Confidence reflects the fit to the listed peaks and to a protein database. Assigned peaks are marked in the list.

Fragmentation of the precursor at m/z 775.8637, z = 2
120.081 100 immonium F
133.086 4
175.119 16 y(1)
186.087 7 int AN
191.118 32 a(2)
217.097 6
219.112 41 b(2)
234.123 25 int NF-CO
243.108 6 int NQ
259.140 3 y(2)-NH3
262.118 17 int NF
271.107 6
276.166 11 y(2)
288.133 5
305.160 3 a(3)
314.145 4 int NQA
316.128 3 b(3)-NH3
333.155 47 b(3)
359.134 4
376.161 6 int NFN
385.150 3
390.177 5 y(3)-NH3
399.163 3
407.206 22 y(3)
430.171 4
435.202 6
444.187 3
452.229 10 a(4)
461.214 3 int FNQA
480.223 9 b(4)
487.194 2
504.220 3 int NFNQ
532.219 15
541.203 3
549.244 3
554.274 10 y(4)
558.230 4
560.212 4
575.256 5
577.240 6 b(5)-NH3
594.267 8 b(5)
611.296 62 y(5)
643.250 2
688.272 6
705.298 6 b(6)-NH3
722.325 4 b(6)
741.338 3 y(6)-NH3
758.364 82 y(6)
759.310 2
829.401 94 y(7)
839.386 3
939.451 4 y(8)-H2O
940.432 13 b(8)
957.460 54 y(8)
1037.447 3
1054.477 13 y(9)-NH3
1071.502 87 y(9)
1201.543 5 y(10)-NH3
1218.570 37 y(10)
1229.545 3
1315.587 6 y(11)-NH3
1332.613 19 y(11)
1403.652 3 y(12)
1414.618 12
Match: FANFNQAFGFMTR (prob. 99%)
PTMs: none
Intensity explained: 89%
Cleavages seen: 12 of 12
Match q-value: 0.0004
Order not fixed by the main ion series: none

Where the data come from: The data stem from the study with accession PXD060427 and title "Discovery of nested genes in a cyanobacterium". The origin of the sample is Synechocystis sp. PCC 6803. Proteins were cut into peptides with trypsin. What were the spectra measured on? Q Exactive HF. Fragment m/z values are singly charged equivalents where a charge could be assigned, and as recorded otherwise.